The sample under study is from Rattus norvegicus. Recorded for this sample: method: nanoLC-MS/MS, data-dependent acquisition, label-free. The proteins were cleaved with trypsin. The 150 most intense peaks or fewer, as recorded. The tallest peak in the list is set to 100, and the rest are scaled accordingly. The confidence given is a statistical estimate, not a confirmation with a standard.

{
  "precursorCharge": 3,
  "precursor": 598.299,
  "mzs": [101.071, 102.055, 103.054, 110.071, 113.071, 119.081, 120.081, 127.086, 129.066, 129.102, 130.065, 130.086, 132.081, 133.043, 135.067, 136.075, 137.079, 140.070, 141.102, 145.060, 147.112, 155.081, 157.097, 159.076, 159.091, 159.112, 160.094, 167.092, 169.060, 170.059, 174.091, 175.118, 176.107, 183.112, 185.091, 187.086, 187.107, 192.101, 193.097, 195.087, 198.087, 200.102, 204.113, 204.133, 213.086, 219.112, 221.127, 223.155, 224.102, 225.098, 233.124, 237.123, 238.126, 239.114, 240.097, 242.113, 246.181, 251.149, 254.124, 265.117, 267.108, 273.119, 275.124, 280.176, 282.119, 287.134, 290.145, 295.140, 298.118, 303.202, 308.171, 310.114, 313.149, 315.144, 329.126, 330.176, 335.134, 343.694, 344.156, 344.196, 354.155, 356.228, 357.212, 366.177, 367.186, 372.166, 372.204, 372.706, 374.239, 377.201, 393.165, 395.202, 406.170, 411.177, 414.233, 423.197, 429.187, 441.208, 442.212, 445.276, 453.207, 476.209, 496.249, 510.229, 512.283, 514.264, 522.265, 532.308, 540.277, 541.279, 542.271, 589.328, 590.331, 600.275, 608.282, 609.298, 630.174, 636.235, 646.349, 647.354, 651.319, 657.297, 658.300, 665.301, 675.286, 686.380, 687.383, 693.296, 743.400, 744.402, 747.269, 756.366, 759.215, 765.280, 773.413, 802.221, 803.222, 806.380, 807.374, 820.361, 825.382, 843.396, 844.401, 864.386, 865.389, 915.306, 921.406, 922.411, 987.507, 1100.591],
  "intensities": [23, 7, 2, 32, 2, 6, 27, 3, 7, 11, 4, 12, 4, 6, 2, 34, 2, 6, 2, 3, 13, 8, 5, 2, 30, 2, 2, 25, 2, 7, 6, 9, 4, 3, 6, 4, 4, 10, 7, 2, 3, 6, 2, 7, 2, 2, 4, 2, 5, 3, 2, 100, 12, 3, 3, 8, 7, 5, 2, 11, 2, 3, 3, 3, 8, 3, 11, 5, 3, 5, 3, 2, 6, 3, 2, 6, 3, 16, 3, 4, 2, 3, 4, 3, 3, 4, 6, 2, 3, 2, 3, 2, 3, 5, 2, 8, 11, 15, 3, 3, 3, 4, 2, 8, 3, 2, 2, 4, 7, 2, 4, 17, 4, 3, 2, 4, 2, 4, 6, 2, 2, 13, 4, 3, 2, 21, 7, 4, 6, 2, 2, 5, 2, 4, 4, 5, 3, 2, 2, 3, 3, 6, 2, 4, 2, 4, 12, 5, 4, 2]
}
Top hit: TYFSH(+57.02)IDVSPGSAQVK, low; alternatively (+57.02)-TYFSHIDVSPGSAQVK, very low
Neutral mass: 1791.875 Da
Ion assignments (first sequence):
m/z 101.071: imm. Q
m/z 110.071: imm. H
m/z 120.081: imm. F
m/z 127.086: int(PG-CO)
m/z 129.102: y1-H2O
m/z 130.086: y1-NH3
m/z 136.075: imm. Y
m/z 137.079: imm. Y 13C
m/z 145.060: int(GS)
m/z 147.112: y1
m/z 155.081: int(PG)
m/z 157.097: int(SP-CO)
m/z 159.076: int(SA)
m/z 159.112: int(VS-CO)
m/z 185.091: int(SP)
m/z 187.107: int(VS)
m/z 200.102: int(AQ)
m/z 224.102: int(SPG-H2O)
m/z 237.123: a2
m/z 238.126: a2 13C
m/z 242.113: int(SPG)
m/z 246.181: y2
m/z 254.124: int(SH(+57.02)-CO)
m/z 265.117: b2
m/z 280.176: int(H(+57.02)I-CO)
m/z 282.119: int(SH(+57.02))
m/z 287.134: int(SAQ)
m/z 308.171: int(H(+57.02)I)
m/z 313.149: int(PGSA)
m/z 343.694: y7++
m/z 344.156: int(GSAQ)
m/z 344.196: y7++ 13C
m/z 356.228: y3-H2O
m/z 357.212: y3-NH3
m/z 374.239: y3
m/z 395.202: int(SH(+57.02)I)
m/z 411.177: int(FSH(+57.02)-H2O)
m/z 423.197: int(H(+57.02)ID)
m/z 429.187: int(FSH(+57.02))
m/z 441.208: int(PGSAQ)
m/z 442.212: int(PGSAQ) 13C
m/z 445.276: y4
m/z 510.229: int(SH(+57.02)ID)
m/z 522.265: int(H(+57.02)IDV)
m/z 532.308: y5
m/z 540.277: int(PGSAQV)
m/z 541.279: int(PGSAQV) 13C
m/z 542.271: int(FSH(+57.02)I)
m/z 589.328: y6
m/z 590.331: y6 13C
m/z 665.301: a5
m/z 675.286: b5-H2O
m/z 686.380: y7
m/z 687.383: y7 13C
m/z 693.296: b5
m/z 773.413: y8
m/z 806.380: b6
m/z 921.406: b7
m/z 922.411: b7 13C
m/z 987.507: y10
m/z 1100.591: y11